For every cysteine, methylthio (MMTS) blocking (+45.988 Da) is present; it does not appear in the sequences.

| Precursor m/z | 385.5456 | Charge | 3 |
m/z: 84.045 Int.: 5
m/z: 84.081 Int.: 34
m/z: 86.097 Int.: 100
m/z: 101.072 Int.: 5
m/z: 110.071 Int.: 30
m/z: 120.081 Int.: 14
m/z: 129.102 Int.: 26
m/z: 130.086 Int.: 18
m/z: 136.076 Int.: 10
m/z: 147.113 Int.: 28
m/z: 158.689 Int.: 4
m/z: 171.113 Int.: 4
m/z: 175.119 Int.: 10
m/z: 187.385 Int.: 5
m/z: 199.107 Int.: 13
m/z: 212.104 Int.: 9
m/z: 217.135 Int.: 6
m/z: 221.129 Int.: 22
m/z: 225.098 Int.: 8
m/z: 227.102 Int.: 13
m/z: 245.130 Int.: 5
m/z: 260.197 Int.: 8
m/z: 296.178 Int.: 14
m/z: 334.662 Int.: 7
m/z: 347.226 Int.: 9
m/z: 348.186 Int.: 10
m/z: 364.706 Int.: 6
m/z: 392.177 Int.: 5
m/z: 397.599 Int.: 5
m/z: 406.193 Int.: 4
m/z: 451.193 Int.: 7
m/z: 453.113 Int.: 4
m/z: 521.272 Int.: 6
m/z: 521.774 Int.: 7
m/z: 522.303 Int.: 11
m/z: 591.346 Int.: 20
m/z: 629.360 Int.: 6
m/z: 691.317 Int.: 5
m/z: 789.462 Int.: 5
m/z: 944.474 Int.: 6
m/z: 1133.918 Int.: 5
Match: LPESHPFSLK (firm)
Chemical formula: C54H83N13O15; Theoretical neutral mass: 1153.6132 Da; Mass error: +1.6 ppm; Bonds covered: 7 of 9; Protein match: LOW QUALITY PROTEIN: apolipophorins-like (LOC103505251, A0A3Q0IJI9); Observed mass: 1153.615 Da; Stretches of unproven order: E3-S4, P6-F7
Ion assignments: 147.113 y(1), 260.197 y(2), 347.226 y(3), 591.346 y(5), 296.178 y(5)^2, 364.706 y(6)^2, 944.474 y(8), 521.272 y(9)^2, 129.102 y(1)-H2O, 130.086 y(1)-NH3, 199.107 internal PE-CO, 225.098 internal SH, 227.102 internal PE, 451.193 internal PESH, 84.045 immonium E-H2O, 84.081 immonium K-NH3, 86.097 immonium L/I, 110.071 immonium H, 120.081 immonium F, 521.774 y(9)^2 iso1

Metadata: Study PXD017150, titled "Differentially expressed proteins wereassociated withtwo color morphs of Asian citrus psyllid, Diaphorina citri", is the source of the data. The sample derives from Diaphorina citri. Proteolytic enzyme: trypsin. Tandem mass spectra were obtained on Q Exactive.